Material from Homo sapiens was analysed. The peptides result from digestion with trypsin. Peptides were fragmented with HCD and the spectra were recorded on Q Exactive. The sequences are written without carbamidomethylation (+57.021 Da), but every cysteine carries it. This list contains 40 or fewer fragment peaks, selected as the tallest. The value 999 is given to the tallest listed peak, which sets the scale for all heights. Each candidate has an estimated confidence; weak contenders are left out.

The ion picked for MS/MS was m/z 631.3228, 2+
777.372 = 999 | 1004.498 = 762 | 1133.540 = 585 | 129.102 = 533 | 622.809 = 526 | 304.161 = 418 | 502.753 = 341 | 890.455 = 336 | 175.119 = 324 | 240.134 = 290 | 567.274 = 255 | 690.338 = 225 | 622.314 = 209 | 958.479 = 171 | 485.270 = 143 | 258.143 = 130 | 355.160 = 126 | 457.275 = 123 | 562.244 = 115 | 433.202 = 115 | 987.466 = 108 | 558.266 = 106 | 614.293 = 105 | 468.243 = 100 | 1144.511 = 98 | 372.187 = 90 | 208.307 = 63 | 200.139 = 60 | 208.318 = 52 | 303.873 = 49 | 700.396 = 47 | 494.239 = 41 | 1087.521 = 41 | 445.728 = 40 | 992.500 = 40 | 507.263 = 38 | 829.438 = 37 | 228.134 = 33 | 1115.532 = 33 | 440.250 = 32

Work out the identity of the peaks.
y1 +R = 175.119 | y2 +E = 304.161 | y3 +E = 433.202 | y4 +E = 562.244 | y5 +K = 690.338 | y6 +S = 777.372 | y7 +I = 890.455 | y7++ = 445.728 | y8 +N = 1004.498 | y8++ = 502.753 | y9 +E = 1133.540 | y9++ = 567.274 | b2 +KE = 258.143 | b3 +N = 372.187 | b4 +I = 485.270 | b6 +SK = 700.396 | b7 +E = 829.438 | b8 +E = 958.479 | b9 +E = 1087.521 | y8-NH3 = 987.466 | y8-NH3++ = 494.239 | y9-H2O = 1115.532 | y9-H2O++ = 558.266 | b2-H2O = 240.134 | b3-NH3 = 355.160 | b4-NH3 = 468.243 | a4 = 457.275 | parent-H2O++ = 622.314 | parent-NH3++ = 622.809 | NI-CO internal = 200.139 | NI internal = 228.134

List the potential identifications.
- KENISKEEER, very strong

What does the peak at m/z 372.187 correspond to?
The peak at m/z 372.187 is assigned to b3, which represents the first 3 residues (KEN), charge 1+.

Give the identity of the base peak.
Assignment for m/z 777.372: y6, i.e. the last 6 residues (SKEEER), charge 1+.